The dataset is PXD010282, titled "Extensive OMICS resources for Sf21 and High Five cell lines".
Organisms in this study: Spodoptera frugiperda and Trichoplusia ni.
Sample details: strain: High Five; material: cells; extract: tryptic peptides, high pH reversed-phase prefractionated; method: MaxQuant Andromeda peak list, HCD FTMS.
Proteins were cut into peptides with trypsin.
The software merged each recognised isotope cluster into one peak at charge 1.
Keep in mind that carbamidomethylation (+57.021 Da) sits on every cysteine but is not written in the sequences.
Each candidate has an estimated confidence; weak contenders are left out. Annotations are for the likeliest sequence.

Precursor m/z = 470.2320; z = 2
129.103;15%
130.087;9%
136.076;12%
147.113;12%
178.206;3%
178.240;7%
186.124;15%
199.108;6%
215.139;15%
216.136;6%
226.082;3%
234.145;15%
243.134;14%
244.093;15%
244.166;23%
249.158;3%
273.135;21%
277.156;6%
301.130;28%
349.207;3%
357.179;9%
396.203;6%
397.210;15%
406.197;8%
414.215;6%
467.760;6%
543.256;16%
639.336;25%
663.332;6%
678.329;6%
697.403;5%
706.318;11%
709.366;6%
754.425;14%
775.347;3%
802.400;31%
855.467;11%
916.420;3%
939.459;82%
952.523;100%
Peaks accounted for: [(147.113, "y1"), (234.145, "y2"), (397.210, "y3"), (639.336, "y5"), (802.400, "y6"), (301.130, "b2"), (414.215, "b3"), (543.256, "b4"), (706.318, "b5"), (129.103, "y1-H2O"), (130.087, "y1-NH3"), (216.136, "y2-H2O"), (396.203, "b3-H2O"), (775.347, "b6-H2O"), (273.135, "a2"), (678.329, "a5"), (939.459, "p"), (406.197, "internal YLE"), (136.076, "imm. Y")]
Matches:
1. HYLEYSK, probability 0.99
PTMs: none; Calculated mass: 938.4498 Da; Error: -0.4 ppm; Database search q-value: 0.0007; From protein: Uncharacterized protein LOC113495061 isoform X1 (LOC113495061, A0A7E5VME9); Order not shown by the fragments: none